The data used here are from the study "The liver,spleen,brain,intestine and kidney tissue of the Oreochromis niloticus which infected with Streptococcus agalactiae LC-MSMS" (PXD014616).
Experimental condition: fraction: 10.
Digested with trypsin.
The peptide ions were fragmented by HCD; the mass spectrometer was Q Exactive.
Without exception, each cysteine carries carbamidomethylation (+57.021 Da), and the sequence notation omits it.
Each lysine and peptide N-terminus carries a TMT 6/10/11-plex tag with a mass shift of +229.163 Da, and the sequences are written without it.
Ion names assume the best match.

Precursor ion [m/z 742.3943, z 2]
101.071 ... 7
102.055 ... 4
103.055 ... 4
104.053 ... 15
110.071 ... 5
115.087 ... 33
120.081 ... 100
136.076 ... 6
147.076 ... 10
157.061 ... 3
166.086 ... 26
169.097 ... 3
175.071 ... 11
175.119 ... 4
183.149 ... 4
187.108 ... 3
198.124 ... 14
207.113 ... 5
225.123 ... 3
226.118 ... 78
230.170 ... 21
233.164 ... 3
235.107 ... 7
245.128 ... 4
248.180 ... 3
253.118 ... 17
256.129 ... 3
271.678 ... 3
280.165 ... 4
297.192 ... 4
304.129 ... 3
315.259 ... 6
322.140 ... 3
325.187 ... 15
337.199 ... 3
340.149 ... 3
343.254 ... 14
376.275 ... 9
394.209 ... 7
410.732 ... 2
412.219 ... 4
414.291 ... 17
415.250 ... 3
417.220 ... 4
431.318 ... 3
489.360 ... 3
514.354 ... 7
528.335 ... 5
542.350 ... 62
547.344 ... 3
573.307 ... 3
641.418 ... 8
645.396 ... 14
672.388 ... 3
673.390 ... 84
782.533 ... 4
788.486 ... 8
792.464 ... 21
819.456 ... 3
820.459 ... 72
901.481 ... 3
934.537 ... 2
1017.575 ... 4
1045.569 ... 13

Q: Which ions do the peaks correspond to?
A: 166.086: y1 +F; 253.118: y2 +S; 340.149: y3 +S; 343.254: b1 +L; 414.291: b2 +A; 542.350: b3 +Q; 673.390: b4 +M; 820.459: b5 +F; 1045.569: b7 +PQ; 235.107: y2-H2O; 322.140: y3-H2O; 315.259: a1; 514.354: a3; 645.396: a4; 792.464: a5; 1017.575: a7; 147.076: int SS-CO; 157.061: int SS-H2O; 169.097: int VS-H2O; 175.071: int SS; 187.108: int VS; 198.124: int PQ-CO; 226.118: int PQ; 245.128: int FP; 325.187: int PQV; 412.219: int PQVS; 101.071: imm. Q; 104.053: imm. M; 120.081: imm. F; 230.170: intact tag

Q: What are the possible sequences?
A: {"LAQMFPQVSSF": "firm"}